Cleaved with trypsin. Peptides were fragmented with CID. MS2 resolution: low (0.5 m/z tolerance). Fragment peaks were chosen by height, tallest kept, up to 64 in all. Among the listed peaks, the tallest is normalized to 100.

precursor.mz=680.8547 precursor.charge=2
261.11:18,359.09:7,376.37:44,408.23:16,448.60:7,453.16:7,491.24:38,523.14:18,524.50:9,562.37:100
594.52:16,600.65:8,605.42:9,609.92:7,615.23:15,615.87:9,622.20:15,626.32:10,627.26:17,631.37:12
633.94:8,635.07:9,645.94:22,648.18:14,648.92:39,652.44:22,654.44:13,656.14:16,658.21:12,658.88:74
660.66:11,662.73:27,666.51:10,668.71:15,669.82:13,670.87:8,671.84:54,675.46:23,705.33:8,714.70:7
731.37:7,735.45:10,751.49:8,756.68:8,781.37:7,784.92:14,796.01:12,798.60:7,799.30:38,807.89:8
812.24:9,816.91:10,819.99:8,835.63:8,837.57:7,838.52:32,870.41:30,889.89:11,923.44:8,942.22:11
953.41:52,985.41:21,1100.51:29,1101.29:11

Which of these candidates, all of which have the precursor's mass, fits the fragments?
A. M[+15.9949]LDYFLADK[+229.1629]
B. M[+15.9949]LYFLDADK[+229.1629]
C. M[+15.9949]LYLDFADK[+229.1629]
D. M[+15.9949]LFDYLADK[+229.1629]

Candidate D.

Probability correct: 0.99
Peak labels:
ion	m/z
b(2)	261.11
y(1)-NH3	359.09
y(1)	376.37
b(3)	408.23
y(2)	491.24
b(4)	523.14
y(3)	562.37
precursor-H2O^2+	671.84
y(4)	675.46
b(6)-H2O	781.37
b(6)	799.30
y(5)	838.52
b(7)	870.41
y(6)	953.41
b(8)	985.41
y(7)	1100.51